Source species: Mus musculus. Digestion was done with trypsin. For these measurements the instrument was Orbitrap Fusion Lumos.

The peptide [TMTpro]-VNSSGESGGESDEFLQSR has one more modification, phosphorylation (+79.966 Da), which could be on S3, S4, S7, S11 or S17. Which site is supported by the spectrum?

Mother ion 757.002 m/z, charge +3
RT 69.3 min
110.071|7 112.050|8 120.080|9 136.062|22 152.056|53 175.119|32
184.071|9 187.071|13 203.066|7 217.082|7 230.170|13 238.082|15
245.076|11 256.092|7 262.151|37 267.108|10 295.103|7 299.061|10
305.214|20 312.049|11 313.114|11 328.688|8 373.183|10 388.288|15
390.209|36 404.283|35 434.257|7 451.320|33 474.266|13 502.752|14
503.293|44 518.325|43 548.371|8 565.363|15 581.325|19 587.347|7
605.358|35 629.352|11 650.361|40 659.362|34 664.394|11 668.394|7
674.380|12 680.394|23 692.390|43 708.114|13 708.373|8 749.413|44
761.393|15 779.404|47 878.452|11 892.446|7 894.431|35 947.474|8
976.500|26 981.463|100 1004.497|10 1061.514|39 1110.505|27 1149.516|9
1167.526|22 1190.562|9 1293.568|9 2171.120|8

The modification lies on S7, hence [TMTpro]-VNSSGES[Phospho]GGESDEFLQSR. Fits S7, not S4: b4 at 692.390, b5 at 749.413 and b6 at 878.452. On the basis of b3 at 605.358, b4 at 692.390 and b5 at 749.413, the site that fits is S7, not S3. The fragment evidence, y8 at 981.463, y9 at 1110.505 and y10 at 1167.526, agrees with S7 but not with S11.

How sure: 0.99
Fragment assignments:
- 981.46: y8
- 779.40: y6
- 503.29: y4
- 749.41: b5
- 692.39: b4
- 518.33: b2
- 650.36: y5
- 1061.51: b9-H3PO4
- 262.15: y2
- 390.21: y3
- 404.28: b1
- 605.36: b3
- 894.43: y7
- 175.12: y1
- 1110.51: y9
- 1167.53: y10
- 305.21: intact tag
- 761.39: y6-H2O
- 187.07: internal-GE
- 674.38: b4-H2O
- 878.45: b6
- 245.08: internal-DE
- 664.39: a4
- 373.18: y3-NH3
- 1004.50: b8-H3PO4
- 1293.57: y12-H3PO4
- 1149.52: y10-H2O
- 120.08: imm(F)
- 1190.56: b10-H3PO4
- 947.47: b7-H3PO4
- 203.07: internal-SD
- 587.35: b3-H2O
- 217.08: internal-ES